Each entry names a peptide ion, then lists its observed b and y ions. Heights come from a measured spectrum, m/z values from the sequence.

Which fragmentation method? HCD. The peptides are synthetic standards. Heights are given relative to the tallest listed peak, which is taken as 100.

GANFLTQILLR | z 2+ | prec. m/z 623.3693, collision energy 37
129.066 14 b2
175.119 22 y1
243.109 31 b3
288.203 14 y2
390.177 9 b4
401.287 15 y3
503.261 2 b5
514.371 15 y4
642.430 26 y5
743.477 100 y6
856.561 64 y7
1003.630 24 y8
1117.673 4 y9

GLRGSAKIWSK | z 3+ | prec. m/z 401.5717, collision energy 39
147.113 100 y1
171.113 23 b2
234.145 63 y2
327.214 15 b3
420.224 29 y3
471.267 22 b5
533.308 9 y4
542.305 33 b6
670.399 37 b7

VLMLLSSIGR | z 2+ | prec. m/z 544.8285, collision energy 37
175.119 13 y1
213.160 85 b2
232.140 6 y2
344.200 20 b3
345.224 5 y3
432.257 16 y4
457.284 3 b4
495.294 1 y9^2
519.289 72 y5
632.373 91 y6
745.457 71 y7
876.497 100 y8
989.581 11 y9

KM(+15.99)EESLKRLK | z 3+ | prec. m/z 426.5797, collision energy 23
147.113 8 y1
372.758 15 y6^2
416.298 6 y3
437.279 9 y7^2
501.801 7 y8^2
534.223 8 b4
544.393 9 y4
566.313 13 b9^2
575.318 100 y9^2
621.255 5 b5

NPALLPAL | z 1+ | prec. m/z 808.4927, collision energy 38
132.102 1 y1
203.139 2 y2
212.103 100 b2
283.140 89 b3
300.192 16 y3
396.224 31 b4
413.276 3 y4
509.308 2 b5

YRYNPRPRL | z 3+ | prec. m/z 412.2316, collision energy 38
132.102 4 y1
160.589 1 b2^2
193.132 3 y3^2
271.182 12 y4^2
288.203 6 y2
299.143 4 b4^2
319.708 14 y5^2
320.172 52 b2
347.669 1 b5^2
376.730 6 y6^2
385.256 100 y3
425.720 16 b6^2
458.262 36 y7^2
474.246 9 b7^2
483.235 31 b3
597.278 53 b4
638.410 2 y5
694.331 3 b5
752.453 1 y6
915.516 1 y7
947.485 1 b7

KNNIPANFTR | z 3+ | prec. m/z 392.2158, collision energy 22
175.119 25 y1
276.167 21 y2
284.166 18 b5^2
353.188 73 y6^2
357.188 29 b3
423.235 47 y3
470.272 86 b4
537.278 100 y4
608.315 36 y5
638.362 21 b6
705.368 38 y6

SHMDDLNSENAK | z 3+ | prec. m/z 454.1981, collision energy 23
147.113 6 y1
218.150 6 y2
225.098 16 b2
274.637 7 y5^2
293.600 5 b5^2
331.659 5 y6^2
332.193 9 y3
407.163 4 b7^2
461.235 15 y4
471.166 6 b4
548.267 48 y5
586.193 100 b5
662.310 45 y6
699.277 29 b6
813.320 6 b7

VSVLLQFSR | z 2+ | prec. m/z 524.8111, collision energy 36
175.119 12 y1
187.108 31 b2
262.151 6 y2
286.176 8 b3
325.685 2 y5^2
382.227 1 y6^2
399.260 2 b4
409.219 18 y3
537.278 52 y4
650.362 100 y5
763.446 97 y6
862.515 46 y7
949.547 50 y8

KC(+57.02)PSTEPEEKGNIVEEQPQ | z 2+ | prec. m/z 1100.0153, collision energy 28
147.076 7 y1
244.129 100 y2
289.133 19 b2
372.188 9 y3
473.218 2 b4
501.230 3 y4
574.265 3 b5
630.273 4 y5
679.306 2 b12^2
703.308 22 b6
729.341 4 y6
735.848 2 b13^2
785.383 5 b14^2
800.361 1 b7
842.425 1 y7
849.904 5 b15^2
914.425 16 b16^2
929.403 5 b8
955.953 14 y17^2
956.468 7 y8
978.454 96 b17^2
1013.490 2 y9
1026.981 11 b18^2
1035.968 7 y18^2
1058.446 6 b9
1141.585 3 y10
1186.541 5 b10
1243.562 2 b11
1270.627 1 y11
1357.605 2 b12
1470.689 2 b13
1496.723 4 y13
1569.758 2 b14

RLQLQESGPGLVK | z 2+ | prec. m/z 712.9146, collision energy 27
147.113 75 y1
246.181 69 y2
270.192 5 b2
359.265 9 y3
398.251 12 b3
505.275 13 b9^2
511.335 19 b4
513.340 25 y5
533.786 64 b10^2
570.361 18 y6
590.328 57 b11^2
639.394 19 b5
639.862 27 b12^2
657.393 33 y7
768.436 40 b6
786.436 12 y8
855.468 29 b7
912.490 56 b8
914.494 6 y9
1066.564 73 b10
1179.648 100 b11
1278.716 91 b12

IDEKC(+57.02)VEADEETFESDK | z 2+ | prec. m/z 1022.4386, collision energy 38
147.113 42 y1
229.118 77 b2
262.140 32 y2
349.172 100 y3
358.161 27 b3
478.214 50 y4
486.256 5 b4
625.283 59 y5
646.286 64 b5
726.330 62 y6
745.355 14 b6
843.862 3 y14^2
855.373 22 y7
874.398 4 b7
984.416 27 y8
1060.462 3 b9
1099.443 29 y9
1170.480 33 y10
1299.522 39 y11
1398.591 20 y12
1558.621 13 y13

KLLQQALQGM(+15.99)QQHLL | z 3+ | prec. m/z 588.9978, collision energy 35
132.102 71 y1
242.186 23 b2
245.186 36 y2
306.197 38 b5^2
341.716 30 b6^2
382.245 44 y3
483.329 21 b4
611.388 60 b5
682.425 100 b6
795.509 41 b7
842.419 74 y7